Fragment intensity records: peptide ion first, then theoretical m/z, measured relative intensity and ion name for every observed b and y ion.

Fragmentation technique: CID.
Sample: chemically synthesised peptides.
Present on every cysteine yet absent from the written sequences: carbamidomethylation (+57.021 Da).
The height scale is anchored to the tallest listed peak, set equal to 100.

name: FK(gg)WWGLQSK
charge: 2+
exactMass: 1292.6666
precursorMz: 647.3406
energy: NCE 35
pic 234.14 intensité 6 y2+
pic 362.20 intensité 6 y3+
pic 390.21 intensité 28 b2+
pic 466.74 intensité 1 b6++
pic 475.29 intensité 5 y4+
pic 532.31 intensité 32 y5+
pic 573.81 intensité 16 y8++
pic 576.29 intensité 24 b3+
pic 718.39 intensité 35 y6+
pic 762.37 intensité 14 b4+
pic 819.39 intensité 4 b5+
pic 904.47 intensité 100 y7+
pic 932.48 intensité 8 b6+
pic 1060.54 intensité 8 b7+
pic 1147.57 intensité 6 b8+
//

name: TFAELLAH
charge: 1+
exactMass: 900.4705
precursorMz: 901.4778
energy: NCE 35
pic 340.20 intensité 16 y3+
pic 449.20 intensité 18 b4+
pic 453.28 intensité 24 y4+
pic 562.29 intensité 25 b5+
pic 582.32 intensité 1 y5+
pic 653.36 intensité 16 y6+
pic 675.37 intensité 64 b6+
pic 746.41 intensité 100 b7+
pic 800.43 intensité 4 y7+
//

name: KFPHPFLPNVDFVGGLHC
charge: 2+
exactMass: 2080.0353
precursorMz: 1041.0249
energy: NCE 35
pic 316.11 intensité 7 y2+
pic 429.19 intensité 2 y3+
pic 486.21 intensité 3 y4+
pic 510.28 intensité 21 b4+
pic 543.23 intensité 17 y5+
pic 607.34 intensité 2 b5+
pic 642.30 intensité 6 y6+
pic 664.33 intensité 1 y12++
pic 720.38 intensité 2 b12++
pic 737.86 intensité 2 y13++
pic 754.40 intensité 7 b6+
pic 786.39 intensité 20 y14++
pic 789.37 intensité 37 y7+
pic 798.42 intensité 2 b14++
pic 826.93 intensité 5 b15++
pic 854.92 intensité 19 y15++
pic 867.49 intensité 36 b7+
pic 883.47 intensité 14 b16++
pic 903.44 intensité 83 y16++
pic 904.40 intensité 27 y8+
pic 952.00 intensité 100 b17++
pic 964.54 intensité 2 b8+
pic 976.98 intensité 34 y17++
pic 1003.47 intensité 5 y9+
pic 1078.58 intensité 2 b9+
pic 1117.51 intensité 3 y10+
pic 1177.65 intensité 7 b10+
pic 1214.56 intensité 71 y11+
pic 1292.68 intensité 31 b11+
pic 1327.65 intensité 13 y12+
pic 1439.75 intensité 5 b12+
pic 1474.71 intensité 7 y13+
pic 1538.82 intensité 14 b13+
pic 1571.77 intensité 77 y14+
pic 1595.84 intensité 5 b14+
pic 1652.86 intensité 3 b15+
pic 1708.83 intensité 3 y15+
pic 1765.94 intensité 17 b16+
pic 1805.88 intensité 2 y16+
//

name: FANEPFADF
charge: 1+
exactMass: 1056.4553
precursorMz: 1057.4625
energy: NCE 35
pic 333.16 intensité 1 b3+
pic 462.20 intensité 5 b4+
pic 499.22 intensité 2 y4+
pic 559.25 intensité 3 b5+
pic 596.27 intensité 100 y5+
pic 706.32 intensité 8 b6+
pic 725.31 intensité 8 y6+
pic 777.36 intensité 33 b7+
pic 839.36 intensité 12 y7+
pic 892.38 intensité 63 b8+
pic 910.39 intensité 4 y8+
//

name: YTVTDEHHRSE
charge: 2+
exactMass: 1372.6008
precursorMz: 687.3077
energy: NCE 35
pic 235.09 intensité 3 y2+
pic 265.12 intensité 7 b2+
pic 364.19 intensité 1 b3+
pic 391.19 intensité 36 y3+
pic 397.68 intensité 6 y6++
pic 455.19 intensité 2 y7++
pic 465.23 intensité 8 b4+
pic 492.21 intensité 3 b8++
pic 505.72 intensité 36 y8++
pic 528.25 intensité 85 y4+
pic 555.25 intensité 72 y9++
pic 570.27 intensité 100 b9++
pic 580.26 intensité 26 b5+
pic 605.78 intensité 36 y10++
pic 613.78 intensité 18 b10++
pic 665.31 intensité 80 y5+
pic 794.35 intensité 59 y6+
pic 846.36 intensité 35 b7+
pic 909.38 intensité 31 y7+
pic 983.42 intensité 30 b8+
pic 1010.43 intensité 48 y8+
pic 1109.50 intensité 15 y9+
pic 1139.52 intensité 1 b9+
//

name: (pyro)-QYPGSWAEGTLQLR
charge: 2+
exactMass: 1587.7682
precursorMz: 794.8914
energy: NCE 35
pic 288.20 intensité 8 y2+
pic 372.16 intensité 2 b3+
pic 416.26 intensité 7 y3+
pic 429.18 intensité 1 b4+
pic 516.21 intensité 3 b5+
pic 529.35 intensité 9 y4+
pic 537.29 intensité 2 y9++
pic 580.81 intensité 3 y10++
pic 609.32 intensité 5 y11++
pic 630.39 intensité 5 y5+
pic 657.84 intensité 100 y12++
pic 687.41 intensité 16 y6+
pic 702.29 intensité 5 b6+
pic 739.38 intensité 23 y13++
pic 773.33 intensité 26 b7+
pic 816.46 intensité 11 y7+
pic 887.49 intensité 14 y8+
pic 902.37 intensité 7 b8+
pic 959.39 intensité 3 b9+
pic 1060.44 intensité 5 b10+
pic 1073.57 intensité 4 y9+
pic 1173.52 intensité 1 b11+
pic 1217.63 intensité 1 y11+
pic 1301.58 intensité 2 b12+
pic 1314.68 intensité 1 y12+
pic 1414.66 intensité 4 b13+
//

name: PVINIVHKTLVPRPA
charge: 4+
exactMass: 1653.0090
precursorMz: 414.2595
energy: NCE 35
pic 187.11 intensité 2 y2+
pic 197.13 intensité 3 b2+
pic 220.63 intensité 16 y4++
pic 343.21 intensité 2 y3+
pic 372.57 intensité 3 b10+++
pic 373.23 intensité 3 y10+++
pic 405.59 intensité 97 b11+++
pic 424.26 intensité 5 b4+
pic 440.26 intensité 100 y4+
pic 441.28 intensité 25 y8++
pic 486.64 intensité 9 y13+++
pic 501.81 intensité 3 b9++
pic 509.81 intensité 33 y9++
pic 519.66 intensité 2 y14+++
pic 537.34 intensité 11 b5+
pic 539.33 intensité 2 y5+
pic 558.35 intensité 6 b10++
pic 559.35 intensité 5 y10++
pic 607.88 intensité 14 b11++
pic 615.89 intensité 2 y11++
//

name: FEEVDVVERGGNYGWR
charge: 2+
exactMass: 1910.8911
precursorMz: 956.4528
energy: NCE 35
pic 277.12 intensité 1 b2+
pic 406.16 intensité 5 b3+
pic 418.22 intensité 3 y3+
pic 483.24 intensité 10 y8++
pic 505.23 intensité 1 b4+
pic 580.78 intensité 1 b10++
pic 581.28 intensité 4 y4+
pic 597.29 intensité 4 y10++
pic 620.26 intensité 4 b5+
pic 646.83 intensité 100 y11++
pic 695.33 intensité 5 y5+
pic 704.34 intensité 7 y12++
pic 719.32 intensité 4 b6+
pic 747.85 intensité 2 b13++
pic 752.35 intensité 3 y6+
pic 753.88 intensité 23 y13++
pic 809.37 intensité 36 y7+
pic 818.39 intensité 32 b7+
pic 869.40 intensité 2 b15++
pic 882.92 intensité 6 y15++
pic 947.44 intensité 51 b8+
pic 965.47 intensité 5 y8+
pic 1094.51 intensité 1 y9+
pic 1103.54 intensité 8 b9+
pic 1160.56 intensité 2 b10+
pic 1193.58 intensité 2 y10+
pic 1217.58 intensité 3 b11+
pic 1331.62 intensité 6 b12+
pic 1494.69 intensité 6 b13+
pic 1551.71 intensité 2 b14+
pic 1737.79 intensité 11 b15+
pic 1764.83 intensité 1 y15+
//

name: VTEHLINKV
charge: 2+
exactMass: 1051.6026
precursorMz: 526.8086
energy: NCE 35
pic 246.18 intensité 22 y2+
pic 404.22 intensité 11 b7++
pic 426.75 intensité 14 y7++
pic 467.22 intensité 2 b4+
pic 468.27 intensité 100 b8++
pic 473.31 intensité 4 y4+
pic 477.27 intensité 40 y8++
pic 580.31 intensité 9 b5+
pic 807.44 intensité 72 b7+
pic 935.53 intensité 5 b8+
pic 953.54 intensité 2 y8+
//

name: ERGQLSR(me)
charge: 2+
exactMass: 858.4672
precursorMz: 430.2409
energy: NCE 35
pic 189.13 intensité 19 y1+
pic 259.16 intensité 1 y4++
pic 276.17 intensité 10 y2+
pic 286.15 intensité 12 b2+
pic 287.67 intensité 1 y5++
pic 292.66 intensité 1 b5++
pic 336.18 intensité 7 b6++
pic 343.17 intensité 3 b3+
pic 365.72 intensité 100 y6++
pic 389.25 intensité 11 y3+
pic 471.23 intensité 7 b4+
pic 517.31 intensité 9 y4+
pic 574.33 intensité 26 y5+
pic 584.32 intensité 5 b5+
pic 671.35 intensité 15 b6+
pic 730.43 intensité 2 y6+
//

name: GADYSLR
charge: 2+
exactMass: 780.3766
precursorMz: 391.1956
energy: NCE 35
pic 129.07 intensité 4 b2+
pic 244.09 intensité 4 b3+
pic 327.17 intensité 5 y5++
pic 362.68 intensité 100 y6++
pic 375.24 intensité 7 y3+
pic 407.16 intensité 2 b4+
pic 538.30 intensité 7 y4+
pic 653.33 intensité 17 y5+
//

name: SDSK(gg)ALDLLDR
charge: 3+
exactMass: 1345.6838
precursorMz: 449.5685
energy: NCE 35
pic 175.12 intensité 11 y1+
pic 202.12 intensité 2 y3++
pic 203.07 intensité 14 b2+
pic 258.66 intensité 18 y4++
pic 290.10 intensité 39 b3+
pic 302.14 intensité 3 b5++
pic 316.17 intensité 18 y5++
pic 358.68 intensité 46 b6++
pic 372.72 intensité 15 y6++
pic 403.23 intensité 100 y3+
pic 408.23 intensité 7 y7++
pic 416.20 intensité 38 b7++
pic 472.74 intensité 35 b8++
pic 516.31 intensité 42 y4+
pic 529.30 intensité 21 y8++
pic 532.24 intensité 6 b4+
pic 572.82 intensité 76 y9++
pic 586.79 intensité 3 b10++
pic 603.27 intensité 13 b5+
pic 630.33 intensité 4 y10++
pic 631.34 intensité 62 y5+
pic 716.36 intensité 16 b6+
pic 744.43 intensité 4 y6+
pic 815.46 intensité 1 y7+
pic 831.38 intensité 15 b7+
pic 944.47 intensité 3 b8+
//

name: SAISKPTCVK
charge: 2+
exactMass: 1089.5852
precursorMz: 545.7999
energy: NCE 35
pic 159.08 intensité 1 b2+
pic 246.18 intensité 2 y2+
pic 272.16 intensité 7 b3+
pic 359.19 intensité 12 b4+
pic 366.71 intensité 5 y6++
pic 406.21 intensité 3 y3+
pic 410.22 intensité 10 y7++
pic 466.77 intensité 58 y8++
pic 487.29 intensité 3 b5+
pic 502.28 intensité 10 y9++
pic 507.26 intensité 3 y4+
pic 604.31 intensité 100 y5+
pic 732.41 intensité 22 y6+
pic 819.44 intensité 64 y7+
pic 845.42 intensité 4 b8+
pic 932.52 intensité 8 y8+
pic 944.49 intensité 9 b9+
//

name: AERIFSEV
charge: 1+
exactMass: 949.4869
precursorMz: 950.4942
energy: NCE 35
pic 357.19 intensité 18 b3+
pic 470.27 intensité 5 b4+
pic 617.34 intensité 10 b5+
pic 704.37 intensité 13 b6+
pic 750.41 intensité 100 y6+
pic 833.42 intensité 95 b7+
pic 879.46 intensité 3 y7+
//